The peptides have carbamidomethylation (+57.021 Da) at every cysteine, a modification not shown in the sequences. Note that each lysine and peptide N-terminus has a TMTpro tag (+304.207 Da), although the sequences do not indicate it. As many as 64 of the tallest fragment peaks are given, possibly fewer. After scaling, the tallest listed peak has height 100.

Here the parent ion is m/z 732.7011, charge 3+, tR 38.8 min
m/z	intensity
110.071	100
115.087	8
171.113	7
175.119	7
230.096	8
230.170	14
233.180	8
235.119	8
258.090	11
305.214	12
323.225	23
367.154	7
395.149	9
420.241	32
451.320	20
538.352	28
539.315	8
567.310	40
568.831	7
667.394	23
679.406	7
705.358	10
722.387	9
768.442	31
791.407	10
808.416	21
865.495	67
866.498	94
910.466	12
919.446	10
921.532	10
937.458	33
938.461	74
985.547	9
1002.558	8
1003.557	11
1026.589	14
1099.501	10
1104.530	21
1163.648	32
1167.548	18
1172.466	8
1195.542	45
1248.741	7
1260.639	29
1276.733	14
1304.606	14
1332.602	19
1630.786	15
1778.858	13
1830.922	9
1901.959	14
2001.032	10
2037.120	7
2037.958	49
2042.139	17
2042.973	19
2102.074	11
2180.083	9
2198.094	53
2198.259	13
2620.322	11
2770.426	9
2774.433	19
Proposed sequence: DFPGSEPCHPTESK (prob. 99%)
Mods: only the fixed ones; Molecular formula: C83[13C]14H148N20[15N]4O31S; Mass error: +0.0 ppm; Intensity explained: 34%; Bonds covered: 10 of 13; Taxon: Rattus norvegicus; Residues whose order the peaks leave open: P3-S5, P7-C8
Matched peaks:
110.071  immonium H
305.214  cleaved tag
395.149  int PCH
420.241  b1
451.320  y1
538.352  y2
539.315  a2
567.310  b2
667.394  y3
768.442  y4
808.416  b5
865.495  y5
919.446  b6-H2O
937.458  b6
1002.558  y6

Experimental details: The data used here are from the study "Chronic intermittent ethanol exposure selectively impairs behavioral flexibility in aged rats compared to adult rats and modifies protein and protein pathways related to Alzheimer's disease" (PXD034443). Sample: Rattus norvegicus. Sample details: material: hippocampus; time: young adult (8 weeks old at start); tmt mix: ethanol gavage and water gavage rats; fraction: 17. Protein digestion was performed with trypsin. Measured on Q Exactive HF.